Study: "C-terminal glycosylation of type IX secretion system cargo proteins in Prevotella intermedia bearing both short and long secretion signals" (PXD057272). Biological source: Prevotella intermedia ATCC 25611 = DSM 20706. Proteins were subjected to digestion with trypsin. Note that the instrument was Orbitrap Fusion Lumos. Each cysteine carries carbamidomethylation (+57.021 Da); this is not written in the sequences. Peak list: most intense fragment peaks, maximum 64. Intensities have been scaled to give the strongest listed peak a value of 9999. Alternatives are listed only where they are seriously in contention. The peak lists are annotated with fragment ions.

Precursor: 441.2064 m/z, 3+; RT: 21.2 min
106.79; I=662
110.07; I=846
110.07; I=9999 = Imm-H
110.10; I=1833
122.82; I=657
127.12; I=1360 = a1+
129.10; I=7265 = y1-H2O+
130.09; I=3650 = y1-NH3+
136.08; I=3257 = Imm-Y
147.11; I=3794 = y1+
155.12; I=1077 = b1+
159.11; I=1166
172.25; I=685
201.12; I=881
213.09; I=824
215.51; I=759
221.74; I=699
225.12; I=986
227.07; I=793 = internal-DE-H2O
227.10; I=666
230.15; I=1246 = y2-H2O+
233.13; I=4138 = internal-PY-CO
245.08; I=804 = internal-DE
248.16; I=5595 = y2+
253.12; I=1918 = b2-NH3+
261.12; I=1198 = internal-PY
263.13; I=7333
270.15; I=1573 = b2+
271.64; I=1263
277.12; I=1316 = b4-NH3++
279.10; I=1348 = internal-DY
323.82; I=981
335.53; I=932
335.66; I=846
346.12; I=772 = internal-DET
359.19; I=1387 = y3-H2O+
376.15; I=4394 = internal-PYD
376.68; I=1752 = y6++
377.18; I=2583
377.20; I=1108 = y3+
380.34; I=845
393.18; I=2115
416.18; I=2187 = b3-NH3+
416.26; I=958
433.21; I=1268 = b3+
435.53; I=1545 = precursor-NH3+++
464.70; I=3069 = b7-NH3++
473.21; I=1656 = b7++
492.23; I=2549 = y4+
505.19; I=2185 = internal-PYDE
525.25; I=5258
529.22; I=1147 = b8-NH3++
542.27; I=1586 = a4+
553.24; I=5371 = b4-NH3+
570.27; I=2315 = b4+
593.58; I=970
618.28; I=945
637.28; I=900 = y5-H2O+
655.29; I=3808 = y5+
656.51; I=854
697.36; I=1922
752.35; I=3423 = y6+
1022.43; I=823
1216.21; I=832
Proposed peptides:
#1 [Delta:H(2)C(2)]-KDYHPYDETK	90%
Modifications: an acetaldehyde adduct on the N-terminus
Monoisotopic mass: 1320.5986 Da
Explained intensity: 70%
Backbone bonds with an ion: 9 of 9
Taxon: Prevotella intermedia
Measured neutral mass: 1320.597 Da